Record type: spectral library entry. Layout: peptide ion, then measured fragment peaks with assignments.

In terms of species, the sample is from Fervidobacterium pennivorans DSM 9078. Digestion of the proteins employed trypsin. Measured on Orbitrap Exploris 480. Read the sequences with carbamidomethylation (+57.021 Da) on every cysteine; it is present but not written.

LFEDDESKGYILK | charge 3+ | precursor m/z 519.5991
#1 120.081(999) immonium F
#2 129.102(877) y1-H2O
#3 130.086(300) y1-NH3
#4 133.043(75)
#5 136.076(338) immonium Y
#6 147.113(493) y1
#7 175.119(94)
#8 186.123(120) int KG
#9 199.180(118)
#10 215.138(60)
#11 233.165(383) a2
#12 243.134(63)
#13 249.125(189) int FE-CO
#14 249.161(189) int YI-CO
#15 260.197(245) y2
#16 261.161(68) b2
#17 277.119(86) int FE
#18 277.157(78) int YI
#19 347.229(58)
#20 387.746(96)
#21 418.266(93)
#22 490.298(84)
#23 531.352(125)
#24 584.297(82) y10²⁺
#25 593.368(102) y5
#26 621.339(84)
#27 639.813(96) y11-H2O²⁺
#28 644.438(65)
#29 648.305(106)
#30 648.816(124) y11²⁺
#31 649.314(137) y11²⁺ isotope
#32 720.416(61)
#33 722.343(86) y12²⁺
#34 729.430(170)
#35 773.475(73)
#36 808.511(92)
#37 812.357(57)
#38 902.520(91)
#39 937.537(58) y8
#40 1167.588(122) y10
Chance of being right: 99%

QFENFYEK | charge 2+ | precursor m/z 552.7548
#1 120.081(999) immonium F
#2 129.102(537) y1-H2O
#3 130.086(378) y1-NH3
#4 136.076(627) immonium Y
#5 147.113(537) y1
#6 186.091(90)
#7 223.155(133)
#8 230.129(184)
#9 231.113(874)
#10 234.123(257) int NF-CO
#11 240.134(102)
#12 244.093(113) int EN
#13 248.138(154) a2
#14 249.160(100)
#15 251.150(112)
#16 258.148(278) y2-H2O
#17 259.108(166) b2-NH3
#18 259.142(91)
#19 262.119(168) int NF
#20 276.157(246) y2
#21 277.157(75)
#22 388.149(68) b3-NH3
#23 391.162(100) int FEN
#24 433.255(70)
#25 439.220(269) y3
#26 451.266(253)
#27 501.209(156) b4-H2O
#28 502.201(83)
#29 543.749(257) prec-H2O²⁺
#30 586.288(165) y4
#31 620.284(126)
#32 648.276(296) b5-H2O
#33 683.304(75) y5-NH3
#34 700.330(198) y5
#35 743.384(84)
#36 811.350(227) b6-H2O
#37 829.372(248) y6
#38 842.456(69)
#39 940.384(96) b7-H2O
#40 976.442(90) y7
Chance of being right: 99%

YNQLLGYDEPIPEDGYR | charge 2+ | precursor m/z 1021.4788
#1 136.076(268) immonium Y
#2 175.119(109) y1
#3 214.154(73) int QL-CO
#4 226.535(112)
#5 226.567(134)
#6 232.118(134)
#7 242.150(62) int QL
#8 243.108(151) int NQ
#9 278.113(225) b2
#10 295.141(67)
#11 339.166(44)
#12 356.192(130) int NQL
#13 378.176(40) a3
#14 384.187(37)
#15 389.145(105) b3-NH3
#16 395.203(526) y3
#17 406.172(520) b3
#18 452.251(42)
#19 457.207(62)
#20 469.276(47) int NQLL
#21 474.234(109)
#22 491.259(58) a4
#23 502.226(66) b4-NH3
#24 510.228(90) y4
#25 519.254(222) b4
#26 576.281(74)
#27 587.319(52)
#28 632.338(46) b5
#29 672.336(36) b6-NH3
#30 719.298(66) y6-NH3
#31 736.324(750) y6
#32 946.461(581) y8
#33 958.502(144)
#34 1057.490(128) y9-H2O
#35 1075.502(323) y9
#36 1190.530(329) y10
#37 1353.588(205) y11
#38 1410.617(999) y12
#39 1523.700(468) y13
#40 1636.791(170) y14
Chance of being right: 99%

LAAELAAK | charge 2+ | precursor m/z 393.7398
#1 120.081(698)
#2 129.102(479) y1-H2O
#3 130.065(71)
#4 130.086(114) y1-NH3
#5 136.075(147)
#6 143.081(107) int AA
#7 147.113(271) y1
#8 157.133(999) a2
#9 159.092(215)
#10 173.092(44) int AE-CO
#11 175.118(83)
#12 185.128(573) b2
#13 185.162(87)
#14 200.140(54) y2-H2O
#15 201.087(182) int AE
#16 218.150(338) y2
#17 226.551(276)
#18 244.164(78)
#19 249.124(51)
#20 256.165(66) b3
#21 257.092(45)
#22 267.150(46)
#23 272.124(192) int AAE
#24 274.119(50)
#25 289.187(299) y3
#26 314.171(274) int AEL
#27 340.188(54)
#28 343.160(81)
#29 357.212(62) a4
#30 385.207(274) b4
#31 402.271(286) y4
#32 411.224(60)
#33 428.252(85)
#34 456.244(162)
#35 531.314(170) y5
#36 576.333(60)
#37 602.350(831) y6
#38 657.366(53)
#39 673.387(707) y7
#40 756.470(46)
Chance of being right: 99%